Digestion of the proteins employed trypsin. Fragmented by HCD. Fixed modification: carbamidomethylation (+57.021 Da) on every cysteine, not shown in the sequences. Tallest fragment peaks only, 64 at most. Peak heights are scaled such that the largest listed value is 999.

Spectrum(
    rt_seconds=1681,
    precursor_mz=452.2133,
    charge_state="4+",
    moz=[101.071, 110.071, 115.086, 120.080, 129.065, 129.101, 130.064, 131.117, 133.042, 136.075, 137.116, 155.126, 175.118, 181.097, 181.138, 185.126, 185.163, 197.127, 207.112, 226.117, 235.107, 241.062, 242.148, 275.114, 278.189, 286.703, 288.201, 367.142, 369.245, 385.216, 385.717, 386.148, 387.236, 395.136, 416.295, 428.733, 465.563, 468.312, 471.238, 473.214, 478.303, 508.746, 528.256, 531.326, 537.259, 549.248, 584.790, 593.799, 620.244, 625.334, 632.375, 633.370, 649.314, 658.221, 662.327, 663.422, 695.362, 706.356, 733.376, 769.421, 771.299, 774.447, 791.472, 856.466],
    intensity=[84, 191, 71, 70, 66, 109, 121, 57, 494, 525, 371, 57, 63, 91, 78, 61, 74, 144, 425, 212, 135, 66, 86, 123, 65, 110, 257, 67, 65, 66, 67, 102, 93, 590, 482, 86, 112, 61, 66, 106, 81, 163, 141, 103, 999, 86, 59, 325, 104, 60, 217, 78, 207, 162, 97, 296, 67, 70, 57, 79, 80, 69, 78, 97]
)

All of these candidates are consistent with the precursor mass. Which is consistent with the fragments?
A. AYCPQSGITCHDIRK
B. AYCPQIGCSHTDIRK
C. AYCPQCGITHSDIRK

It's B: AYCPQIGCSHTDIRK.

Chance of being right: 99%
Annotated peaks: 101.071 immonium Q, 110.071 immonium H, 129.101 y1-H2O, 133.042 immonium C(cam), 136.075 immonium Y, 207.112 a2, 226.117 int PQ, 235.107 b2, 242.148 int QI, 367.142 a3, 385.216 y6++, 386.148 int CPQ, 395.136 b3, 416.295 y3, 428.733 y7++, 471.238 y12+++, 508.746 y8++, 528.256 y9-H2O++, 531.326 y4, 537.259 y9++, 584.790 y10-H2O++, 593.799 y10++, 620.244 b5, 632.375 y5, 649.314 y11-NH3++, 706.356 y12++, 769.421 y6, 856.466 y7